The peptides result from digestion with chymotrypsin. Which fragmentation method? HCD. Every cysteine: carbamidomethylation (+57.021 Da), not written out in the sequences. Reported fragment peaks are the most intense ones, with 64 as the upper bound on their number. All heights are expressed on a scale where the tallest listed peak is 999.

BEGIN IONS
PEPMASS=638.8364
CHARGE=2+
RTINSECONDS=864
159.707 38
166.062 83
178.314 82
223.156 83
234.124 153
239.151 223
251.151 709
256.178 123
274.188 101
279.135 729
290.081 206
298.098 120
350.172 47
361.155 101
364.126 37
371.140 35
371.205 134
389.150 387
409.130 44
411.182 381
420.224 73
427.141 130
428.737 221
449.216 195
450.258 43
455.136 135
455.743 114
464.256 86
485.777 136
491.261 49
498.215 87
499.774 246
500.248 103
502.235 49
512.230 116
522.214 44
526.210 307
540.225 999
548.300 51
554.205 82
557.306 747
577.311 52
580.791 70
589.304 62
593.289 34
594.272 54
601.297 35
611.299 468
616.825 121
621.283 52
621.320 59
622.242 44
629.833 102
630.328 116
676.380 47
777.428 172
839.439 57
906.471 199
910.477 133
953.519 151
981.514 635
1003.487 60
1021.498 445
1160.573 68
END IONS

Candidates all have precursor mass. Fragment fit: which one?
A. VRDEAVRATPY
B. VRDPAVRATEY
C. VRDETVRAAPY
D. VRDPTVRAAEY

Final answer: C, VRDETVRAAPY.

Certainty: 0.99
Matched peaks: b2-17 at 239.151 | b2 at 256.178 | y2 at 279.135 | y3 at 350.172 | b3 at 371.205 | b7-17^2 at 420.224 | b7^2 at 428.737 | b8-17^2 at 455.743 | b8^2 at 464.256 | b9-17^2 at 491.261 | b9^2 at 499.774 | b4 at 500.248 | b10^2 at 548.300 | y5 at 577.311 | y10-17^2 at 580.791 | y10^2 at 589.304 | b5 at 601.297 | parent-18^2 at 629.833 | parent-17^2 at 630.328 | y6 at 676.380 | y7 at 777.428 | b7-17 at 839.439 | y8 at 906.471 | b8-17 at 910.477 | b9-17 at 981.514 | y9-18 at 1003.487 | y9 at 1021.498 | y10-17 at 1160.573